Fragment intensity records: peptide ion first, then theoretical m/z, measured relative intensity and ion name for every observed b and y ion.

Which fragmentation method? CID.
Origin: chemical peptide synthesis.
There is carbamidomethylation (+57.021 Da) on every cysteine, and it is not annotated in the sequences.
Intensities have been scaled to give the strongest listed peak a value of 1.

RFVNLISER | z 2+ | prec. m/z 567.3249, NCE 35
• 175.119; 0.400 [y1]
• 252.642; 0.040 [y4^2+]
• 259.148; 0.330 [b4^2+]
• 304.177; 0.110 [b2]
• 315.690; 0.020 [b5^2+]
• 391.194; 0.140 [y3]
• 403.245; 0.080 [b3]
• 415.748; 0.040 [b7^2+]
• 489.274; 0.030 [y8^2+]
• 504.278; 0.160 [y4]
• 517.288; 0.250 [b4]
• 617.362; 0.170 [y5]
• 630.372; 0.510 [b5]
• 731.405; 0.270 [y6]
• 743.456; 0.910 [b6]
• 830.488; 0.740 [b7]
• 959.531; 1.000 [b8]
• 977.541; 0.800 [y8]

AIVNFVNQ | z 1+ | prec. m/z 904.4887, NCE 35
• 261.119; 0.030 [y2]
• 284.197; 0.010 [b3]
• 360.188; 0.050 [y3]
• 398.240; 0.060 [b4]
• 507.256; 0.150 [y4]
• 545.308; 0.750 [b5]
• 621.299; 0.310 [y5]
• 644.377; 1.000 [b6]
• 720.367; 0.280 [y6]
• 758.420; 0.540 [b7]

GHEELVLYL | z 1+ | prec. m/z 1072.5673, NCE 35
• 453.173; 0.020 [b4]
• 566.257; 0.070 [b5]
• 620.402; 0.010 [y5]
• 665.325; 0.320 [b6]
• 778.409; 0.590 [b7]
• 941.473; 1.000 [b8]

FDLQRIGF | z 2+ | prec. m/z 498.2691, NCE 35
• 166.086; 0.380 [y1]
• 223.108; 0.550 [y2]
• 263.103; 0.680 [b2]
• 330.677; 0.020 [b5^2+]
• 336.192; 0.200 [y3]
• 367.221; 0.530 [y6^2+]
• 376.187; 0.260 [b3]
• 387.219; 0.060 [b6^2+]
• 415.730; 0.340 [b7^2+]
• 424.735; 0.080 [y7^2+]
• 492.293; 0.500 [y4]
• 504.245; 0.010 [b4]
• 620.352; 0.650 [y5]
• 660.346; 0.330 [b5]
• 733.436; 1.000 [y6]
• 773.430; 0.790 [b6]
• 830.452; 0.380 [b7]
• 848.462; 0.120 [y7]

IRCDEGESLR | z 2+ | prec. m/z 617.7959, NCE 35
• 175.119; 0.040 [y1]
• 270.192; 0.090 [b2]
• 288.203; 0.040 [y2]
• 345.674; 0.010 [y6^2+]
• 375.235; 0.410 [y3]
• 430.223; 0.030 [b3]
• 474.198; 0.050 [b8^2+]
• 483.203; 0.010 [y8^2+]
• 504.278; 0.030 [y4]
• 545.250; 1.000 [b4]
• 561.299; 0.580 [y5]
• 674.293; 0.310 [b5]
• 690.342; 0.980 [y6]
• 731.314; 0.070 [b6]
• 805.369; 0.150 [y7]
• 860.357; 0.520 [b7]
• 947.389; 0.210 [b8]
• 965.399; 0.480 [y8]
• 1060.473; 0.220 [b9]

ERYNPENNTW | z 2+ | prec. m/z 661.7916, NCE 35
• 205.097; 0.132 [y1]
• 286.151; 0.066 [b2]
• 306.145; 0.154 [y2]
• 420.188; 0.066 [y3]
• 449.214; 0.055 [b3]
• 509.223; 0.033 [b8^2+]
• 534.231; 0.154 [y4]
• 559.747; 1.000 [b9^2+]
• 563.257; 0.923 [b4]
• 597.270; 0.033 [y9^2+]
• 760.326; 0.890 [y6]
• 789.353; 0.220 [b6]
• 874.369; 0.055 [y7]
• 903.396; 0.242 [b7]
• 1017.438; 0.209 [b8]
• 1037.432; 0.077 [y8]
• 1118.486; 0.527 [b9]